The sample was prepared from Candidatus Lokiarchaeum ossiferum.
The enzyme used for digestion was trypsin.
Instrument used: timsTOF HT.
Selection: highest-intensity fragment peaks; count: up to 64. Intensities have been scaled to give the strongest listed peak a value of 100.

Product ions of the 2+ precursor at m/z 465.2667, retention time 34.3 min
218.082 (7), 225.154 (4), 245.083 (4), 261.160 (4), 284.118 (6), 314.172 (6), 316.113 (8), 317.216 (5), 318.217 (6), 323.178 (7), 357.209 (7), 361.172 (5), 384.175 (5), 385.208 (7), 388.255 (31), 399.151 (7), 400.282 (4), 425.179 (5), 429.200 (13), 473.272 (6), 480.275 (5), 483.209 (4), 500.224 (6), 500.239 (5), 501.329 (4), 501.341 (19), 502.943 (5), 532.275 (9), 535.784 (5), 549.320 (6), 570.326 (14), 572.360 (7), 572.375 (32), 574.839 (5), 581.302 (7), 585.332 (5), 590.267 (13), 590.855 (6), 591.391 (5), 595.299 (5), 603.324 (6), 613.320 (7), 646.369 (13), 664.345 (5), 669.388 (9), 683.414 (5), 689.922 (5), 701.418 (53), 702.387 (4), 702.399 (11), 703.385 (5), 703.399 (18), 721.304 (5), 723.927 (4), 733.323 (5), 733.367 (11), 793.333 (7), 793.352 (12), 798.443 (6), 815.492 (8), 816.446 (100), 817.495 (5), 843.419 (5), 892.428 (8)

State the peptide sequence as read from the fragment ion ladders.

Given a precursor m/z of 465.2667 and a charge of 2+, the neutral mass equals 928.519 Da.

From the C-terminus, the y series, with water plus one proton (19.018) as its origin:
y ion 317.216: +298.198 = residues left unassigned
y ion 388.255: +71.039 = A
y ion 501.341: +113.086 = L/I
y ion 572.375: +71.034 = A
y ion 701.418: +129.043 = E
y ion 816.446: +115.028 = D
From the final y ion to the full peptide (MH+): 113.08 = L/I

b ions read from the N-terminal end; the starting point is a proton (1.007):
b ion 429.200: +428.193 = residues left unassigned
b ion 613.320: +184.120 = maybe A + L/I; order not shown
Last b ion to whole peptide (MH+, less water): 298.20 = residues left unassigned

Sequence with mass gaps: LDEALA[gap 298.198]. Leu and Ile weigh the same, so both are written L.

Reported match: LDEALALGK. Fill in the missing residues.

298.198 Da is LGK, whose residues add up to 298.200.
Calculated mass 928.523 Da; observed 928.519 Da.

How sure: 0.99
Peak assignments: internal EAL (314.17); internal DEA (316.11); y3 (317.22); internal EALA (385.21); y4 (388.26); b4 (429.20); y5 (501.34); y6 (572.38); b6-H2O (595.30); b6 (613.32); y7-H2O (683.41); y7 (701.42); y8-H2O (798.44); y8 (816.45)